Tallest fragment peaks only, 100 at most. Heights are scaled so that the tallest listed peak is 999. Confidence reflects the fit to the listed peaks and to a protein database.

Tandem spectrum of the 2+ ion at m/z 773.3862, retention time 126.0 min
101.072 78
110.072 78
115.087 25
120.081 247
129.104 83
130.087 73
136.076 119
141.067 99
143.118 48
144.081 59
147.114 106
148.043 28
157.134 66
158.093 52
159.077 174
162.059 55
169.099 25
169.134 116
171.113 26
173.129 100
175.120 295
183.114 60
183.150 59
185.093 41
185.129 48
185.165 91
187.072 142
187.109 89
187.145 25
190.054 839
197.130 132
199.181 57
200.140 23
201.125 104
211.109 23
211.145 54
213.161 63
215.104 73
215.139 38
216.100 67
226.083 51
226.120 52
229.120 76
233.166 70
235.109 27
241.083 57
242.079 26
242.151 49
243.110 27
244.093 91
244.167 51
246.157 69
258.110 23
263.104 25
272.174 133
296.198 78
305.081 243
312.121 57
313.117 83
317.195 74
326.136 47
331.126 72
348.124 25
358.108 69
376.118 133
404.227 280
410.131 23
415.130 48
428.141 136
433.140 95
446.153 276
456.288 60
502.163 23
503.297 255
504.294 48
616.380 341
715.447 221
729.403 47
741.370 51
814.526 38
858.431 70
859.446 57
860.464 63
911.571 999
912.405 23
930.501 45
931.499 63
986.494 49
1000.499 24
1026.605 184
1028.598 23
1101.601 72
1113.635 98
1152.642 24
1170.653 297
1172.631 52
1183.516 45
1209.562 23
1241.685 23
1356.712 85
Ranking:
1. [+43.0058]-M[+15.9949]NAGSDPVVIVSAAR, probability 90%
Elemental formula: C63H108N20O23S
Precursor mass error: -2.5 ppm
Share of listed intensity explained: 36%
Protein: Acetyl-CoA acetyltransferase, cytosolic (ACAT2, Q9BWD1)
Precursor neutral mass: 1544.758 Da
Residues the ladder does not order: M1-N2
Identified fragments:
158.093 → y1-NH3
175.120 → y1
216.100 → int AGS
243.110 → int NAG
246.157 → y2
296.198 → int PVV
317.195 → y3
331.126 → int AGSD
404.227 → y4
456.288 → y9^2+
503.297 → y5
616.380 → y6
715.447 → y7
814.526 → y8
911.571 → y9
912.405 → b9-H2O
1026.605 → y10
1113.635 → y11
1152.642 → y12-H2O
1170.653 → y12
1241.685 → y13

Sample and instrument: The sample analysed here came from Homo sapiens. Sample conditions: method: Q Exactive, LC-MS/MS. Digestion protease: trypsin. Spectra were acquired by HCD fragmentation.